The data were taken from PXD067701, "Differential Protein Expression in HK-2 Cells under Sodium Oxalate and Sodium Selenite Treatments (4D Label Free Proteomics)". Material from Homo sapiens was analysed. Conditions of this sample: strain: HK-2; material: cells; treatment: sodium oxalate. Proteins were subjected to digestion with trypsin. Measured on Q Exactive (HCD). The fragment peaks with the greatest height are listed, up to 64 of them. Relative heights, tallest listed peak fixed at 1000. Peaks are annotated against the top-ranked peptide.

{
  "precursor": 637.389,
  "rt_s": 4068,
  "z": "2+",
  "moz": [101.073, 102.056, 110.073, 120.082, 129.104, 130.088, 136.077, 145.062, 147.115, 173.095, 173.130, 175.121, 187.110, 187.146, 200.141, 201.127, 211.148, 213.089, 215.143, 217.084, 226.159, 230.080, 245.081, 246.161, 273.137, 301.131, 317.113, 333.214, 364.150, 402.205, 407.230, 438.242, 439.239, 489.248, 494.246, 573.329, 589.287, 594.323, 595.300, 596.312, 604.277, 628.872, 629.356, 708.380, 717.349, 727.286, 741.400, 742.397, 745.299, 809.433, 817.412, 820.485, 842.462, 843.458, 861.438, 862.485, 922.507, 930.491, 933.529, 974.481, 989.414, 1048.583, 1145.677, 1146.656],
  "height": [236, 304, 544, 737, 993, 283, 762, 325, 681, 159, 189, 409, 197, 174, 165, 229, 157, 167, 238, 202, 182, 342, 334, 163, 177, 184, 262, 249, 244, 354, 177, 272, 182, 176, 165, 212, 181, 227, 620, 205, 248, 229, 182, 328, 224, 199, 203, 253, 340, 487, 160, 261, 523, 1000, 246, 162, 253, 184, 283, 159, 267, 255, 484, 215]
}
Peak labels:
| m/z | ion |
|---|---|
| 120.082 | imm. F |
| 129.104 | y1-H2O |
| 130.088 | y1-NH3 |
| 147.115 | y1 |
| 226.159 | b2 |
| 333.214 | y3 |
| 573.329 | y10 2+ |
| 628.872 | precursor-NH3 2+ |
| 820.485 | y7 |
| 842.462 | b7 |
| 1048.583 | y9 |
| 1145.677 | y10 |
Candidate: KPDIFQLVSVK
Certainty: probable
Monoisotopic mass: 1272.7442 Da; Matched intensity: 26%; From protein: WD repeat-containing protein 75 (WDR75, Q8IWA0); Protein positions: 123-133; Taxon: Homo sapiens; Measured neutral mass: 1272.763 Da; Cleavage: one end was not made by the enzyme; Order not shown by the fragments: D3-I4, F5-L7, S9-V10